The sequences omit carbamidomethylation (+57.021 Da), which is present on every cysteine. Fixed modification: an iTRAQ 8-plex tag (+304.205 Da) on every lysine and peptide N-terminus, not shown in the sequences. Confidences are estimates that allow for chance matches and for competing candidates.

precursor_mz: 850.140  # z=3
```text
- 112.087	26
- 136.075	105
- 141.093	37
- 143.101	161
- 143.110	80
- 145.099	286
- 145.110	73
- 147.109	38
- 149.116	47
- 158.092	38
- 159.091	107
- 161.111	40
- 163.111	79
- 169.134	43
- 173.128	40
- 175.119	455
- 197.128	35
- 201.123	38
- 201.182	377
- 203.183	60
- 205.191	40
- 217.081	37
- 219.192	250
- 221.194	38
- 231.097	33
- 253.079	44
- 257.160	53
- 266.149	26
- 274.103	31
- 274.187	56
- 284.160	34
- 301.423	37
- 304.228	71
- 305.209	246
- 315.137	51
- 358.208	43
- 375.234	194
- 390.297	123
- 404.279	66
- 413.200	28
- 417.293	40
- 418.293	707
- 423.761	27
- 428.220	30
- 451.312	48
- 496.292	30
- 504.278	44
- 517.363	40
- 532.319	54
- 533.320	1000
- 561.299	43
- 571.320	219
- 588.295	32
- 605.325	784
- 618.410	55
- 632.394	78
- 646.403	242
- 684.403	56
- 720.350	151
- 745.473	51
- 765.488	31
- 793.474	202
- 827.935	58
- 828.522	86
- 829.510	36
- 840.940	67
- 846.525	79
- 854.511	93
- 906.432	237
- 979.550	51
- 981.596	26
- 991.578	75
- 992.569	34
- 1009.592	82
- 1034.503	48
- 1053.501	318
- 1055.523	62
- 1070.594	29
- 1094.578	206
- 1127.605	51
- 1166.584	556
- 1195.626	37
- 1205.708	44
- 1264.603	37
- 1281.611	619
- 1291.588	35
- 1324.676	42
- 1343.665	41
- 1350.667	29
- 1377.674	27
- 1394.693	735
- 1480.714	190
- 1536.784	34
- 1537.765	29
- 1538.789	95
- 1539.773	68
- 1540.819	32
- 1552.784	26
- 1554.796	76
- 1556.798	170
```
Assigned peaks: 175.12 (y1 +R), 571.32 (y5), 684.40 (y6 +I), 854.51 (y8 +GL), 1070.59 (y10 +SE), 1127.61 (y11 +G), 1343.67 (y13 +SE), 1539.77 (y15 +PV), 404.28 (b1 +V), 517.36 (b2 +I), 632.39 (b3 +D), 745.47 (b4 +I), 846.53 (b5 +T), 1009.59 (b6 +Y), 1205.71 (b8 +PV), 158.09 (y1-NH3), 828.52 (b5-H2O), 991.58 (b6-H2O), 981.60 (a6), 112.09 (immonium R-NH3), 136.08 (immonium Y)
Peptide matches:
1. VIDITYPVSEGSEGLIPALDR (90%)
Modifications: only the fixed ones | Calculated mass: 2547.3739 Da | From protein: glutamate synthase (NADH) (C7M84_023714, A0A423U330) | Position in protein: 439-459 | Neutral mass: 2547.398 Da | Order not fixed by the main ion series: P7-V8, S9-E10, S12-E13, G14-L15, P17-D20

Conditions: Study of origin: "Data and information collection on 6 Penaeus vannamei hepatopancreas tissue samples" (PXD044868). Material from Penaeus vannamei was analysed. Sample conditions: material: hepatopancreas; treatment: white spot syndrome virus infection; time: 12 h post infection. The digestion used trypsin. Recorded on Q Exactive HF.